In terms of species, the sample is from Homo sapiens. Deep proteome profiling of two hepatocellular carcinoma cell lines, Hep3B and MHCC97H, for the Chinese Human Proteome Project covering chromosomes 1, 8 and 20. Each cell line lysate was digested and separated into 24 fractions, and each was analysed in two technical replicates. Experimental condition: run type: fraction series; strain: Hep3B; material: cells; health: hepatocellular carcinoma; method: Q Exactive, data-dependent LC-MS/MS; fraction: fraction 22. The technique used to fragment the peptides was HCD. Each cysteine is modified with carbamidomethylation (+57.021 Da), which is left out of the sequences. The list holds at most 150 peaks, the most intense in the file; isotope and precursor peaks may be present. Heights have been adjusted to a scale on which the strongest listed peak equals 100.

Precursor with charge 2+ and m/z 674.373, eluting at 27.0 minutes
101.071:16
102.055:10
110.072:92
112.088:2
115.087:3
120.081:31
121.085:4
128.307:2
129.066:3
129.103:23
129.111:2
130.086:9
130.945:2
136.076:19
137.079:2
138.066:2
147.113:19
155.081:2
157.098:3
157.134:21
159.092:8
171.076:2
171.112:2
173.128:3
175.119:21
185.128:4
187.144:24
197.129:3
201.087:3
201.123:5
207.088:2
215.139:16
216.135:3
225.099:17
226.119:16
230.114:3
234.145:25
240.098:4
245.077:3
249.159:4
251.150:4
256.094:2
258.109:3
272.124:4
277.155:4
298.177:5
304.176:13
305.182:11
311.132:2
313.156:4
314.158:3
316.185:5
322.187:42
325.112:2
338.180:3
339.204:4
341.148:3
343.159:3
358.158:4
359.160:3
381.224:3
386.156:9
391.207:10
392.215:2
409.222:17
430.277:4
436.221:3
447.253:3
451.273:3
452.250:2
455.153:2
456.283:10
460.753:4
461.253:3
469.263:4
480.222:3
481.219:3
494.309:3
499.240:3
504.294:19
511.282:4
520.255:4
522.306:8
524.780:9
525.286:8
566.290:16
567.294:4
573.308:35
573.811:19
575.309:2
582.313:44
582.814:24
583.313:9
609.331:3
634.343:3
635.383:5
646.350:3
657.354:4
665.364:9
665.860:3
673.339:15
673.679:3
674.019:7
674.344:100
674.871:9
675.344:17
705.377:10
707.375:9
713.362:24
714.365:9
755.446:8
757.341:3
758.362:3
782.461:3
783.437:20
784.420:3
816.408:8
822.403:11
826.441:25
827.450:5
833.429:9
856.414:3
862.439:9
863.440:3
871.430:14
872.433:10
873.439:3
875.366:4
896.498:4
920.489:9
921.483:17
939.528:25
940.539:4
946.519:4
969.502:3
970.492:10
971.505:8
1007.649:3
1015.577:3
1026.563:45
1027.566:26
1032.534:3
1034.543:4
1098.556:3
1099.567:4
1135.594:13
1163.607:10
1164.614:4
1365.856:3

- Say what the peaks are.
  147.113 -> y1 +K, 234.145 -> y2 +S, 452.250 -> y4 +FA, 566.290 -> y6 +GG, 713.362 -> y7 +F, 826.441 -> y8 +I, 939.528 -> y9 +L, 1026.563 -> y10 +S, 1163.607 -> y11 +H, 582.313 -> y11^2+, 185.128 -> b2 +AI, 322.187 -> b3 +H, 409.222 -> b4 +S, 522.306 -> b5 +L, 635.383 -> b6 +I, 782.461 -> b7 +F, 896.498 -> b9 +GG, 129.103 -> y1-H2O, 130.086 -> y1-NH3, 216.135 -> y2-H2O, 573.308 -> y11-H2O^2+, 304.176 -> b3-H2O, 391.207 -> b4-H2O, 504.294 -> b5-H2O, 157.134 -> a2, 381.224 -> a4, 494.309 -> a5, 665.364 -> precursor-H2O^2+, 173.128 -> int. SL-CO, 201.123 -> int. SL, 207.088 -> int. HS-H2O, 225.099 -> int. HS, 251.150 -> int. IH, 338.180 -> int. IHS, 110.072 -> imm H, 120.081 -> imm F, 121.085 -> imm F M+1, 567.294 -> y6 M+1, 573.811 -> y11-H2O^2+ M+1, 582.814 -> y11^2+ M+1, 583.313 -> y11^2+ M+2, 665.860 -> precursor-H2O^2+ M+1, 714.365 -> y7 M+1, 827.450 -> y8 M+1, 940.539 -> y9 M+1, 1027.566 -> y10 M+1, 1164.614 -> y11 M+1

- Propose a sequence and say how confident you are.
  - AIHSLIFGGFASK (very strong)

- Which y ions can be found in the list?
  y1, y2, y4, y6, y7, y8, y9, y10 and y11.

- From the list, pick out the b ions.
  b2, b3, b4, b5, b6, b7 and b9.

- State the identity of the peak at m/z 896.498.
  m/z: 896.498 | Ion: b9 | Description: the first 9 residues (AIHSLIFGG), charge 1+

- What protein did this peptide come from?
  Acyl-CoA synthetase short-chain family member 3, mitochondrial (ACSS3, Q9H6R3), residues 193 to 205.